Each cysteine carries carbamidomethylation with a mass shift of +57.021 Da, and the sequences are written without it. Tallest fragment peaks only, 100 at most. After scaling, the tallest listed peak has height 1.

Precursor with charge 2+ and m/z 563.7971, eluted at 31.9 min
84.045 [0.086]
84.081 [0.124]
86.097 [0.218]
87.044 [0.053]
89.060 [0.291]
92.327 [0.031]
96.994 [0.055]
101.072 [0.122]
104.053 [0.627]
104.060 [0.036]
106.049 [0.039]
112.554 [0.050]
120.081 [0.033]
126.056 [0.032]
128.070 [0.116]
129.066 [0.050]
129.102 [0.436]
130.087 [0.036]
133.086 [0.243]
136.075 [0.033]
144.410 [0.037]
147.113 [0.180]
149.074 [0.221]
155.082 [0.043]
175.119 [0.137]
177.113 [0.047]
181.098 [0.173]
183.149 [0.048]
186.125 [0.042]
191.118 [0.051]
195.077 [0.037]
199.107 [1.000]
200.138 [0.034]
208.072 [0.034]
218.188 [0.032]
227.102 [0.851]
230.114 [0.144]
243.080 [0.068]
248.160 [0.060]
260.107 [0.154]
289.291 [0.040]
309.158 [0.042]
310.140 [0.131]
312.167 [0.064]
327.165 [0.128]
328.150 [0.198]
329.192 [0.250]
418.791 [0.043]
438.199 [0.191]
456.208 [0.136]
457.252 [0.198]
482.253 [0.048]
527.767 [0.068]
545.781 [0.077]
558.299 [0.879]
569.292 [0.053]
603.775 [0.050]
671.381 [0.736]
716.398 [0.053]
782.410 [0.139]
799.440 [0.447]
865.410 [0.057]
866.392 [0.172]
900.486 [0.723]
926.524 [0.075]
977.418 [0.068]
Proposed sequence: (+26.02)-EATQITQGPR - very likely
PTMs: an acetaldehyde adduct on the N-terminus; Theoretical neutral mass: 1125.5778 Da; Precursor error: +1.6 ppm; Explained intensity: 61%; Backbone bonds with an ion: 7 of 9; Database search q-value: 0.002; From protein: Neural cell adhesion molecule L1 (L1cam, P11627); Precursor neutral mass: 1125.580 Da
Marked peaks: [(84.05, "imm(E-H2O)"), (86.10, "imm(L/I)"), (101.07, "imm(Q)"), (128.07, "a(1)"), (155.08, "int GP"), (175.12, "y(1)"), (199.11, "a(2)"), (227.10, "b(2)"), (230.11, "int TQ"), (310.14, "b(3)-H2O"), (312.17, "y(3)-NH3"), (328.15, "b(3)"), (329.19, "y(3)"), (438.20, "b(4)-H2O"), (456.21, "b(4)"), (457.25, "y(4)"), (558.30, "y(5)"), (569.29, "b(5)"), (671.38, "y(6)"), (782.41, "y(7)-NH3"), (799.44, "y(7)"), (900.49, "y(8)")]

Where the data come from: Origin (species): Mus musculus. Protease used: trypsin. Spectra were recorded on Q Exactive using HCD fragmentation.